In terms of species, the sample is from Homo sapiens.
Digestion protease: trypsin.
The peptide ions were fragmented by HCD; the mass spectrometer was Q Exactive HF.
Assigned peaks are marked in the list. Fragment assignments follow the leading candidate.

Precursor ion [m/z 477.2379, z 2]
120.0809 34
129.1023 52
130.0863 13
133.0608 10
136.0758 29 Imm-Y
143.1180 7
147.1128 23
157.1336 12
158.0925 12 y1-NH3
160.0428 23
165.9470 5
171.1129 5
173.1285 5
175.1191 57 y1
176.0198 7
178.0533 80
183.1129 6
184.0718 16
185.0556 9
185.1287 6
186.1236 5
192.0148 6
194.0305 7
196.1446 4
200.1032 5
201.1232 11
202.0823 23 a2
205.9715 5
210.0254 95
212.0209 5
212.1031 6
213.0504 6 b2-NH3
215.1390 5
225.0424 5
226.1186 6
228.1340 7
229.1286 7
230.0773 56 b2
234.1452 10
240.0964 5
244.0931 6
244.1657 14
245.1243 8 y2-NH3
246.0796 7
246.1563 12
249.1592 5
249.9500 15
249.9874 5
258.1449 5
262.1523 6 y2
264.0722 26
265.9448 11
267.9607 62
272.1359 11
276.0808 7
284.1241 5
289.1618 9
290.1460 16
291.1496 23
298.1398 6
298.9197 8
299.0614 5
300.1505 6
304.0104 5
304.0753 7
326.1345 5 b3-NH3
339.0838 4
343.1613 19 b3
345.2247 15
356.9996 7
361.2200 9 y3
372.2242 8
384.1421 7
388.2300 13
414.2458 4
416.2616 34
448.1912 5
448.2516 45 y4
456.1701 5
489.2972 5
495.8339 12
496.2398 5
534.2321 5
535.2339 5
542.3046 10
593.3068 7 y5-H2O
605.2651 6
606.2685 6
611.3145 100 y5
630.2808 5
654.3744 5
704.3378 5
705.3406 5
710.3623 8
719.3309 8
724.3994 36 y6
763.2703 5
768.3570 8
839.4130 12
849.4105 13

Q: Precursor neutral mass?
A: 952.461 Da, i.e. (m/z − 1.00728) × 2.

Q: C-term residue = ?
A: R = arginine.

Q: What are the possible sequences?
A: NDIYSVSR (high)